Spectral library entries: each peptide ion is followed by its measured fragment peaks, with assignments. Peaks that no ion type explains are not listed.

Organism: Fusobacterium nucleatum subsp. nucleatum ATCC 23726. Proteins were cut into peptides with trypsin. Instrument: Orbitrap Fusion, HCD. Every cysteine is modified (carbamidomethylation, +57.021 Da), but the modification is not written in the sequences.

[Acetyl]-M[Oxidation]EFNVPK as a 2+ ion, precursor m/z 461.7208
120.080: 14 = imm. F, 129.102: 19 = y1-18, 130.086: 8 = y1-17, 147.112: 21 = y1, 226.155: 18 = y2-18
244.166: 100 = y2, 262.119: 15 = internal-FN, 301.086: 14 = b2-18, 343.234: 6 = y3, 373.152: 9 = internal-EFN-18
391.164: 10 = internal-EFN, 457.279: 6 = y4, 516.211: 10 = b4-64, 604.350: 16 = y5, 733.393: 8 = y6
Probability: 0.99

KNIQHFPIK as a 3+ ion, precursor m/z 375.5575
110.071: 47 = imm. H, 120.080: 100 = imm. F, 129.102: 73 = y1-18, 130.086: 45 = y1-17, 147.112: 79 = y1
183.149: 20 = internal-PI-28, 211.144: 6 = internal-PI, 226.119: 13 = b2-17, 260.198: 50 = y2, 357.245: 17 = y3
467.263: 8 = b4-17, 604.332: 20 = b5-17, 621.348: 9 = b5
Probability: 0.95

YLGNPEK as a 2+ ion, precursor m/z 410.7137
129.102: 9 = y1-18, 130.086: 4 = y1-17, 136.076: 100 = imm. Y, 147.113: 9 = y1, 172.072: 2 = internal-GN
199.108: 8 = internal-PE-28, 227.103: 16 = internal-PE, 249.160: 25 = a2, 258.146: 4 = y2-18, 269.125: 2 = internal-GNP
276.156: 5 = y2, 285.155: 3 = internal-LGN, 355.199: 3 = y3-18, 373.209: 43 = y3, 470.228: 2 = y4-17
487.252: 3 = y4, 527.248: 2 = y5-17, 544.273: 18 = y5, 657.357: 10 = y6
Probability: 0.99